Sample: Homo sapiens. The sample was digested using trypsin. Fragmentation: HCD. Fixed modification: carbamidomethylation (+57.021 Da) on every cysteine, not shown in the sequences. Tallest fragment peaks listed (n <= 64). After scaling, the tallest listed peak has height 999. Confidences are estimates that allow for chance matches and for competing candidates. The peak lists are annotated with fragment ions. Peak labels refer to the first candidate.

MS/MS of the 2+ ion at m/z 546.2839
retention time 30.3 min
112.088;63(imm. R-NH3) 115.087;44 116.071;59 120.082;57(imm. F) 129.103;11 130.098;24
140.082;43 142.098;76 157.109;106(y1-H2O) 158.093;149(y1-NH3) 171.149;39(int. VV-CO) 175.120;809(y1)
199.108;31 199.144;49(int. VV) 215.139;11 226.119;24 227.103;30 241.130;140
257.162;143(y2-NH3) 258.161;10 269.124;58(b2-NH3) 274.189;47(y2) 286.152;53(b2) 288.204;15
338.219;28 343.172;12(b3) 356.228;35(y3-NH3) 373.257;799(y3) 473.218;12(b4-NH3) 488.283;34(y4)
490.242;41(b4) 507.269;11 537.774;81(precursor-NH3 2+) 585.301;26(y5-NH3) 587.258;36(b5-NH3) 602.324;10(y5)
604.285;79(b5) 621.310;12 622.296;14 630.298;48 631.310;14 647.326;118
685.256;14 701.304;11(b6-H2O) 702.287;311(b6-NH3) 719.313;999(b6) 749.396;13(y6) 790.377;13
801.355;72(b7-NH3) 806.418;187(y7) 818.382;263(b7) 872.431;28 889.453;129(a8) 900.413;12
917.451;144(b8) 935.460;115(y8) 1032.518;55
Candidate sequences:
1. REGFNDVVR: 99%
Modifications: none | Calculated mass: 1090.5520 Da | Error: +1.2 ppm | Intensity explained: 85% | Bond coverage: 8 of 8 | Source protein: Glutamyl-tRNA(Gln) amidotransferase subunit A, mitochondrial (QRSL1, Q9H0R6) | Residues: 366-374 | Observed mass: 1090.553 Da